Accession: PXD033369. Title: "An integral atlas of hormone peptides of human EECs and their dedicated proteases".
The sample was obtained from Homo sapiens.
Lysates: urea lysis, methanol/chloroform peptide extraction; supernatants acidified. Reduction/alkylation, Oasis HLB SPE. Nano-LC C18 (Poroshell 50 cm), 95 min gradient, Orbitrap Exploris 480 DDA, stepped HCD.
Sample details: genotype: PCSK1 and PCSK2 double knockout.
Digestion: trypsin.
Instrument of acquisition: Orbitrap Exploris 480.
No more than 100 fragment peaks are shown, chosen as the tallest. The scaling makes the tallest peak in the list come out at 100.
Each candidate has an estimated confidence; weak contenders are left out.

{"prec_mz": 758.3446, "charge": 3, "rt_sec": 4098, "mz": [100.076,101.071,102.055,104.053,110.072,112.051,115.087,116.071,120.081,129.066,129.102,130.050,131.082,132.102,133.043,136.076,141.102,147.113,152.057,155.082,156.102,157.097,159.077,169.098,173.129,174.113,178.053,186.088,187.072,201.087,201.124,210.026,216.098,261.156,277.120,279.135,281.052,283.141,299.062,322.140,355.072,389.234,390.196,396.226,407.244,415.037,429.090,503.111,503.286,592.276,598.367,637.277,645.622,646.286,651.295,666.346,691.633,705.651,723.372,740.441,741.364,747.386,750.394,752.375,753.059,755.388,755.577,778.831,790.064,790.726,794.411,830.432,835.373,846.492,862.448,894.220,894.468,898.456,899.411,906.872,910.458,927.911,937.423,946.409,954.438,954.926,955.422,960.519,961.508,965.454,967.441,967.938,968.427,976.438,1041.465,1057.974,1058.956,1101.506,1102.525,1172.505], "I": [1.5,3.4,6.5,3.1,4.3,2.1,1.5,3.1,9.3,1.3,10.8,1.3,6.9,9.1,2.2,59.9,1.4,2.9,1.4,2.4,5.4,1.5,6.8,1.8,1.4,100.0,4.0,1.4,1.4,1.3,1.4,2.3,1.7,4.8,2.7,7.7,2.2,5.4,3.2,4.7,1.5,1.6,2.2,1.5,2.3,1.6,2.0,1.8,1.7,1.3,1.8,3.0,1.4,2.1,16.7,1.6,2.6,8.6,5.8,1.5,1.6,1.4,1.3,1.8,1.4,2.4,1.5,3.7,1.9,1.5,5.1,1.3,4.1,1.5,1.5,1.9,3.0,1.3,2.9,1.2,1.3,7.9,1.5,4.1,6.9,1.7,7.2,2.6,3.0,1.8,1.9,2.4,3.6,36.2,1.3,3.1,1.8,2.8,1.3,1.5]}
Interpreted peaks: none
Call: no confident match
Measured neutral mass: 2272.012 Da